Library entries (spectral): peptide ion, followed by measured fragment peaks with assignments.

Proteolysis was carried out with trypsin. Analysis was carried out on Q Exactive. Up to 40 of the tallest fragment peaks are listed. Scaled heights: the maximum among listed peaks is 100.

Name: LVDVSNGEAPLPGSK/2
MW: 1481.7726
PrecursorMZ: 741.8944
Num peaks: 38
123.031 6
260.126 24
274.104 28
328.187 47 b3
328.230 8
388.215 100 y4
400.975 28
427.253 28 b4
478.752 19
482.295 53
486.288 23
511.253 28
549.194 36
586.063 12
598.362 43 y6
669.368 24
669.394 66 y7
721.293 29
753.412 29
770.337 36
789.310 37
798.432 39 y8
827.351 26
855.417 50
856.471 20
856.881 10
880.324 24
884.414 20
969.499 32 y10
977.449 9
982.494 3 b10
1039.512 16 y11-NH3
1056.514 19 y11
1065.547 14
1067.511 23
1096.569 3
1133.366 20
1146.661 20
Certainty: firm